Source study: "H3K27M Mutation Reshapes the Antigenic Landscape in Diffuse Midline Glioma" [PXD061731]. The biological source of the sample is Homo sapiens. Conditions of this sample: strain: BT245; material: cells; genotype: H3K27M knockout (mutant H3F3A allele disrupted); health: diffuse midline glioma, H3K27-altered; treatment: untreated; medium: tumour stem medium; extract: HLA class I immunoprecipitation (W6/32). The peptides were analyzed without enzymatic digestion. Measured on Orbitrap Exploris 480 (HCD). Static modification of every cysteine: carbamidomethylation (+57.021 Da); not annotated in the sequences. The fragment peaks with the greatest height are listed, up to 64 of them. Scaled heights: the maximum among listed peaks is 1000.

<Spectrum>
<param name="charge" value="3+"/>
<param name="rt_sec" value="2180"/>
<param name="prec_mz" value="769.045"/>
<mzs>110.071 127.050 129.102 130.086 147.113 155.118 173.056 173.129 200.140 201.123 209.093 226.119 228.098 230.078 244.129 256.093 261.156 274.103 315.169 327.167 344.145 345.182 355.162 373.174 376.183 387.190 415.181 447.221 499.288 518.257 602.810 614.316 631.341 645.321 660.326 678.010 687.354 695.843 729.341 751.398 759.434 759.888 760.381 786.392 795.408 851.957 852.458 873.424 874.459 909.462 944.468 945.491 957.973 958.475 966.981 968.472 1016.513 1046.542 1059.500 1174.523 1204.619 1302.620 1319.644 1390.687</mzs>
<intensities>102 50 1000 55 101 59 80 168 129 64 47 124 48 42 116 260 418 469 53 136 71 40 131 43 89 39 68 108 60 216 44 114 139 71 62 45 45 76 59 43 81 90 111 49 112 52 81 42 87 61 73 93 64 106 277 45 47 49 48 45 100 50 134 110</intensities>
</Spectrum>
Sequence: KSGAWGAQEAEM[Oxidation]KVLESPENK
How sure: fairly high
PTMs: oxidation on M12
Theoretical neutral mass: 2304.1056 Da
Bonds covered: 7 of 20
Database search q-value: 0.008
Measured neutral mass: 2304.113 Da
Fragment annotation: 129.102 y1-18, 130.086 y1-17, 147.113 y1, 244.129 y4(2+), 261.156 y2, 327.167 b4-17, 373.174 y3-17, 660.326 y11(2+), 695.843 y12(2+), 760.381 y13(2+), 786.392 b8, 958.475 b18(2+), 968.472 b10-18, 1302.620 y11-17, 1319.644 y11, 1390.687 y12